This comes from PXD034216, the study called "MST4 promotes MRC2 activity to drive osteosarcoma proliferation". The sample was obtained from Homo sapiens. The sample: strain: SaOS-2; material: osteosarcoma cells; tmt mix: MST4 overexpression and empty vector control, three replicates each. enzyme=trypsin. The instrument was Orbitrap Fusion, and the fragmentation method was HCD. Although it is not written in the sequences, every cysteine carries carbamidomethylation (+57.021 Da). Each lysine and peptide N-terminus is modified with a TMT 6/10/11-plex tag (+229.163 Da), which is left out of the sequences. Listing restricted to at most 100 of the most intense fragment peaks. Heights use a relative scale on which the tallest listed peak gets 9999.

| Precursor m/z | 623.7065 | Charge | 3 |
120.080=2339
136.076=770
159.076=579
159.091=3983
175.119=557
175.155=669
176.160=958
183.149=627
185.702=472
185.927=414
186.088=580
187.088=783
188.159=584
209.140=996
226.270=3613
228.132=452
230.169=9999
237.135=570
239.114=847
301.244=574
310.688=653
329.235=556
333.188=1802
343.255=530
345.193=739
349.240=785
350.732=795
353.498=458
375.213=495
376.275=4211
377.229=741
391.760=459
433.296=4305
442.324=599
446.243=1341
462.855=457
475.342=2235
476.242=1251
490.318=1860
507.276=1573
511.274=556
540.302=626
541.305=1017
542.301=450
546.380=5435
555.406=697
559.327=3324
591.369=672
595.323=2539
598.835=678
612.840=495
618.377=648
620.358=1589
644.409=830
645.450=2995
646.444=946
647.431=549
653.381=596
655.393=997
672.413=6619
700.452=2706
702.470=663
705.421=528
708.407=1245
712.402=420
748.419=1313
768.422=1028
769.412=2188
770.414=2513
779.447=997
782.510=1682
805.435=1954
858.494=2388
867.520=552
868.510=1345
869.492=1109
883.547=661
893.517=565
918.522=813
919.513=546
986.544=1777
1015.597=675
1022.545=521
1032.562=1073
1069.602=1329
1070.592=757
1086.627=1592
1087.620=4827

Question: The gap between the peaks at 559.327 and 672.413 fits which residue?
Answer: The residue matching the gap of 113.086 is leucine or isoleucine (L/I), residue mass 113.084.

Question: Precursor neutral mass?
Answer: With 1.00728 as the proton mass, (m/z − 1.00728) × 3 = 1868.098 Da.

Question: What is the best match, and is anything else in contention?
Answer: SELLWQTHVLGK
Probability correct: 0.99
Alternative assignments: none

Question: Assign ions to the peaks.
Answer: 159.091 (immonium W), 230.169 (whole tag), 376.275 (y1), 391.760 (y5 2+), 433.296 (y2), 446.243 (b2), 546.380 (y3), 559.327 (b3), 612.840 (b8 2+), 645.450 (y4), 672.413 (b4), 782.510 (y5), 858.494 (b5), 883.547 (y6), 986.544 (b6), 1069.602 (b7-H2O)

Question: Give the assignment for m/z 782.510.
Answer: Ion y5 is the peak at m/z 782.510: the last 5 residues (HVLGK), charge 1+.

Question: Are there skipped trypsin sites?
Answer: There are none.

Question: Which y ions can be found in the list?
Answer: y1, y2, y3, y4, y5 and y6.

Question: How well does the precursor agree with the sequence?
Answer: Expected m/z 623.7048; deviation +2.7 ppm.